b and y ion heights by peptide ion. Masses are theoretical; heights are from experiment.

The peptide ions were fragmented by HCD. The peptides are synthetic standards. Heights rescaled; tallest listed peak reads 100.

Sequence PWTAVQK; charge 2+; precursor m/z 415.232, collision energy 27
<peaks>
147.1128,18.3 [y(1)]
275.1714,20.0 [y(2)]
284.1393,45.0 [b(2)]
366.7056,1.6 [y(6)^2]
374.2398,12.6 [y(3)]
385.1870,10.9 [b(3)]
445.2769,14.7 [y(4)]
456.2242,22.4 [b(4)]
546.3246,100.0 [y(5)]
555.2925,15.2 [b(5)]
683.3511,3.2 [b(6)]
732.4039,78.7 [y(6)]
</peaks>

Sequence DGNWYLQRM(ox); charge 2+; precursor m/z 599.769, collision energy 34
<peaks>
166.0532,25.2 [y(1)]
173.0557,23.4 [b(2)]
287.0986,57.1 [b(3)]
322.1544,38.6 [y(2)]
450.2129,51.7 [y(3)]
456.7234,2.5 [y(6)^2]
473.1779,13.8 [b(4)]
563.2970,100.0 [y(4)]
636.2413,2.4 [b(5)]
726.3604,89.3 [y(5)]
912.4396,23.6 [y(6)]
1033.4850,3.0 [b(8)]
</peaks>

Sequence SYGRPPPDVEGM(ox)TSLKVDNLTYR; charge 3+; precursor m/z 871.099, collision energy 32
<peaks>
175.1190,3.1 [y(1)]
464.2252,9.7 [b(4)]
504.7773,1.7 [y(8)^2]
561.3193,1.5 [y(9)^2]
578.2751,3.8 [b(11)^2]
604.8353,1.3 [y(10)^2]
651.7928,1.4 [b(12)^2]
666.3569,4.8 [y(5)]
757.3876,1.5 [y(13)^2]
781.3839,7.9 [y(6)]
871.4431,100.0 [y(15)^2]
880.4523,15.3 [y(7)]
1008.5472,9.7 [y(8)]
1026.0093,1.1 [y(18)^2]
1074.5358,4.8 [y(19)^2]
1098.5215,4.3 [b(10)]
1121.6313,3.3 [y(9)]
1155.5430,3.2 [b(11)]
1208.6633,3.2 [y(10)]
1309.7111,1.5 [y(11)]
</peaks>

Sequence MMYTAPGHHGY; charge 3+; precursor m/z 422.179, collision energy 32
<peaks>
182.0812,23.2 [y(1)]
239.1026,6.0 [y(2)]
263.0883,20.5 [b(2)]
334.1510,50.4 [y(6)^2]
369.6695,6.6 [y(7)^2]
376.1616,67.8 [y(3)]
420.1934,2.6 [y(8)^2]
426.1516,5.0 [b(3)]
513.2205,15.6 [y(4)]
527.1993,2.2 [b(4)]
570.2419,20.7 [y(5)]
667.2947,100.0 [y(6)]
738.3318,25.4 [y(7)]
839.3795,17.2 [y(8)]
1002.4428,2.8 [y(9)]
</peaks>

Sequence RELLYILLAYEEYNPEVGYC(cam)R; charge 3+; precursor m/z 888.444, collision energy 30
<peaks>
175.1190,9.2 [y(1)]
335.1496,10.4 [y(2)]
394.7369,8.9 [b(6)^2]
440.7027,14.4 [y(7)^2]
451.2789,33.8 [b(7)^2]
498.2129,10.9 [y(3)]
507.8210,20.4 [b(8)^2]
512.3191,4.9 [b(4)]
543.3395,18.1 [b(9)^2]
555.2344,39.2 [y(4)]
654.3028,25.8 [y(5)]
675.3824,16.1 [b(5)]
783.3454,5.7 [y(6)]
788.4665,41.1 [b(6)]
880.3982,100.0 [y(7)]
901.5505,46.8 [b(7)]
994.4411,30.6 [y(8)]
1014.6346,27.9 [b(8)]
1085.6718,43.1 [b(9)]
1157.5044,22.6 [y(9)]
1248.7351,9.2 [b(10)]
1286.5470,11.5 [y(10)]
1377.7777,5.2 [b(11)]
1415.5896,11.4 [y(11)]
1506.8203,14.4 [b(12)]
1578.6530,8.4 [y(12)]
1649.6901,5.0 [y(13)]
</peaks>

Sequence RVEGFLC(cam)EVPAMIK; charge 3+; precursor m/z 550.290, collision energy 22
<peaks>
147.1128,12.0 [y(1)]
260.1969,4.5 [y(2)]
280.1673,18.0 [y(5)^2]
295.1583,1.9 [b(5)^2]
329.7014,4.9 [y(6)^2]
351.7003,14.8 [b(6)^2]
385.2194,4.0 [b(3)]
391.2374,1.9 [y(3)]
394.2227,1.1 [y(7)^2]
431.7156,13.2 [b(7)^2]
442.2408,5.1 [b(4)]
462.2745,1.4 [y(4)]
474.2381,34.5 [y(8)^2]
496.2369,20.2 [b(8)^2]
530.7801,11.7 [y(9)^2]
545.7711,11.9 [b(9)^2]
559.3272,100.0 [y(5)]
589.3093,65.7 [b(5)]
629.8161,2.2 [b(11)^2]
658.3956,29.6 [y(6)]
702.3933,63.1 [b(6)]
787.4382,40.9 [y(7)]
862.4240,10.8 [b(7)]
947.4689,29.1 [y(8)]
991.4666,27.4 [b(8)]
1060.5530,1.4 [y(9)]
1090.5350,5.0 [b(9)]
</peaks>

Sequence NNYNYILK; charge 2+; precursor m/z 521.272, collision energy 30
<peaks>
147.1128,100.0 [y(1)]
229.0931,50.3 [b(2)]
260.1969,73.7 [y(2)]
373.2809,27.4 [y(3)]
392.1565,10.6 [b(3)]
464.2504,11.1 [y(7)^2]
536.3442,33.6 [y(4)]
650.3872,79.1 [y(5)]
813.4505,98.9 [y(6)]
895.4308,5.0 [b(7)]
927.4935,23.7 [y(7)]
</peaks>

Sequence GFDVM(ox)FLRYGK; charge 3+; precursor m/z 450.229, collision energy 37
<peaks>
147.1128,11.7 [y(1)]
204.1343,17.8 [y(2)]
205.0972,23.1 [b(2)]
318.6950,1.6 [y(5)^2]
320.1241,7.6 [b(3)]
367.1976,17.0 [y(3)]
392.2292,7.1 [y(6)^2]
465.7469,16.9 [y(7)^2]
515.2811,5.6 [y(8)^2]
523.2987,30.4 [y(4)]
572.7946,3.8 [y(9)^2]
636.3828,56.9 [y(5)]
783.4512,100.0 [y(6)]
930.4866,23.1 [y(7)]
</peaks>